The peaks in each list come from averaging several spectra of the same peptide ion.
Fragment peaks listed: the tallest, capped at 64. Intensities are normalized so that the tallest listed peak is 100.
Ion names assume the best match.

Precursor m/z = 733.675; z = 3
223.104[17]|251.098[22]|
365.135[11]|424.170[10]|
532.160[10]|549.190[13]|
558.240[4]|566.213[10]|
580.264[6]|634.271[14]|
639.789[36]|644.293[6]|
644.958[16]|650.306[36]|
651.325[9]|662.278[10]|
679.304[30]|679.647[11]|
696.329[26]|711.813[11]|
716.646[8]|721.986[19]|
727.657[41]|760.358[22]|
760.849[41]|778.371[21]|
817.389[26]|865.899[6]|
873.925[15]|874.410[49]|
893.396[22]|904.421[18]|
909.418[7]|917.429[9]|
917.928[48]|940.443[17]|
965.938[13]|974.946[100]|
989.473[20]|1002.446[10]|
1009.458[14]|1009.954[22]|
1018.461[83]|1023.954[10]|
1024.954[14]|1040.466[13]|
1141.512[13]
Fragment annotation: y6 = 778.37, y7 = 893.40, y8 = 1040.47, y9 = 1141.51, y10²⁺ = 639.79, y11²⁺ = 696.33, y12²⁺ = 760.85, y13²⁺ = 817.39, y14²⁺ = 874.41, y15²⁺ = 917.93, y16²⁺ = 974.95, y16³⁺ = 650.31, y17²⁺ = 1018.46, y17³⁺ = 679.30, b2 = 251.10, b3 = 365.14, b5 = 566.21, b10²⁺ = 580.26, y6-H2O = 760.36, y14-NH3²⁺ = 865.90, y15-NH3²⁺ = 909.42, y16-H2O²⁺ = 965.94, y17-H2O²⁺ = 1009.46, y17-NH3²⁺ = 1009.95, b5-NH3 = 549.19, a2 = 223.10, parent-H2O³⁺ = 727.66, y17³⁺ 13C = 679.65
Shortlist:
1) YSNSNIEIHTFN(deam)QSQYPR [confident]
Modifications: deamidation on N12 | Elemental formula: C96H139N27O33 | Calculated monoisotopic mass: 2198.0029 Da | Matched intensity: 77% | Backbone bonds with an ion: 12 of 17

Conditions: The sample was prepared from Zea mays. The spectra were recorded with CID fragmentation.